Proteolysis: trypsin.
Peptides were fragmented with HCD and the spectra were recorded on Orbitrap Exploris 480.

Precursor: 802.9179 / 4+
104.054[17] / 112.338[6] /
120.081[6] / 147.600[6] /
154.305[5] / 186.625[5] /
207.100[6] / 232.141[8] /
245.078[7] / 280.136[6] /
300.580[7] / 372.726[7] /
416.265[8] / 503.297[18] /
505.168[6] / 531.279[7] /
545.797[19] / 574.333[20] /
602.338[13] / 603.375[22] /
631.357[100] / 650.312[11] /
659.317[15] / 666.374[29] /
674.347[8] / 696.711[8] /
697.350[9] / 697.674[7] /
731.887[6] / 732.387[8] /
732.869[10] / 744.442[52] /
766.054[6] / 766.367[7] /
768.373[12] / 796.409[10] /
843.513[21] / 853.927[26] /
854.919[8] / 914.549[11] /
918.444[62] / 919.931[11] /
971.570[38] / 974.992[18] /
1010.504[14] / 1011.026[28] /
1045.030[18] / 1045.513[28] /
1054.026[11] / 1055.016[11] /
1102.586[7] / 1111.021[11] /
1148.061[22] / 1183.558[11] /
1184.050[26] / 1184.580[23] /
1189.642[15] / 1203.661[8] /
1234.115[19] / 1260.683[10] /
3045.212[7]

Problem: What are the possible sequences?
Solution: RLPHVPDGAFIQMEDEIASMGAVIGASLAGR (confident, 99%)

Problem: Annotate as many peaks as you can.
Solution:
M immonium 104.054
F immonium 120.081
y2 232.141
internal ED 245.078
y8^2+ 372.726
y4 416.265
y5 503.297
b14^3+ 531.279
b10^2+ 545.797
y6 574.333
b11^2+ 602.338
b5 603.375
y7 631.357
b12^2+ 666.374
b13^2+ 731.887
b13^2+ iso1 732.387
y8 744.442
b14^2+ 796.409
y9 843.513
b15^2+ 853.927
y10 914.549
b16^2+ 918.444
y11 971.570
b17^2+ 974.992
b18^2+ 1010.504
b19-H2O^2+ 1045.030
b19-NH3^2+ 1045.513
b19^2+ 1054.026
b20-NH3^2+ 1111.021
b21^2+ 1148.061
b22^2+ 1183.558
b22^2+ iso1 1184.050
y13 1189.642
b11 1203.661
y14 1260.683

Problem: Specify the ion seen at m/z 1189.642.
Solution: Ion: y13. m/z: 1189.642. Corresponds to the last 13 residues (SMGAVIGASLAGR), charge 1+.

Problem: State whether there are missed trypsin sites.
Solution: The chain stayed uncut after R1, which makes 1.